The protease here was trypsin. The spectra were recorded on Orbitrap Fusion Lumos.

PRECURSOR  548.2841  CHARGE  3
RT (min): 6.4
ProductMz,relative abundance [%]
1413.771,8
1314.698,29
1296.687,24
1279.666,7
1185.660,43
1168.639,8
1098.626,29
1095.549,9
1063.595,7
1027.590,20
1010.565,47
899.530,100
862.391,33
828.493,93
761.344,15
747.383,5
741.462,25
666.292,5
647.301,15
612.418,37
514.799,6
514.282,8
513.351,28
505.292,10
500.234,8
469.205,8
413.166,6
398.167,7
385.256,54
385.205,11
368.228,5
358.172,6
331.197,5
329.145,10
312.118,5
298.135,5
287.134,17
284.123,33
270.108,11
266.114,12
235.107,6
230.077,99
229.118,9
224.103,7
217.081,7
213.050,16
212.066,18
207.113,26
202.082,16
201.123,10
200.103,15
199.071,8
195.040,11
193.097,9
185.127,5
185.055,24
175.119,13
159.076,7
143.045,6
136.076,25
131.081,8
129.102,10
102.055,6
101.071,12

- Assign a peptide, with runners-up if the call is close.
  DNVESAQASEVKPLR
Match confidence: 99%

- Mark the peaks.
  y1: 175.119
y3: 385.256
y4: 513.351
y5: 612.418
y6: 741.462
y7: 828.493
y8: 899.530
y9: 1027.590
y10: 1098.626
y11: 1185.660
y12: 1314.698
y13: 1413.771
b2: 230.077
b3: 329.145
y3-NH3: 368.228
y9-NH3: 1010.565
y9-H2O^2: 505.292
y11-NH3: 1168.639
y12-H2O: 1296.687
b2-H2O: 212.066
b2-NH3: 213.050
b3-NH3: 312.118
a2: 202.082
internal SA-CO: 131.081
internal SA: 159.076
internal ES-H2O: 199.071
internal AQ: 200.103
internal VE-CO: 201.123
internal ES: 217.081
internal VE: 229.118
internal SAQ: 287.134
internal SAQA: 358.172
imm Q: 101.071
imm E: 102.055